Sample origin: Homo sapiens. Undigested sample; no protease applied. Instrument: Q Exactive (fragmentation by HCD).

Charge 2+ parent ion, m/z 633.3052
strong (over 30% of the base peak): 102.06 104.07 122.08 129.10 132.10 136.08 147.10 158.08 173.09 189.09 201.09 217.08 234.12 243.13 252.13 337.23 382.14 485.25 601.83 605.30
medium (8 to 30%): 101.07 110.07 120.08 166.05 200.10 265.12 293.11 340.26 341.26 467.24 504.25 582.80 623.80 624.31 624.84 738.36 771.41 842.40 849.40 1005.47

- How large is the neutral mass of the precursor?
  M = (m/z − 1.00728) × 2 = 1264.596 Da.

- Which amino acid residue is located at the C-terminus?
  Leucine or isoleucine, symbol L/I.

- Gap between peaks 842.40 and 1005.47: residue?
  The residue matching the gap of 163.07 is tyrosine (Y), residue mass 163.06.

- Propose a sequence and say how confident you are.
  1. AEAQQGKEYEL	0.99

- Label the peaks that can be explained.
  201.09 is b2+, 243.13 is y2-H2O+, 132.10 is y1+, 136.08 is Imm-Y, 173.09 is a2+, 102.06 is Imm-E, 738.36 is y6+, 101.07 is Imm-Q, 1005.47 is b9+, 842.40 is b8+, 849.40 is y7-NH3+

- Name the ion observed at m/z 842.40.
  It is b8+ at m/z 842.40: the first 8 residues (AEAQQGKE), charge 1+.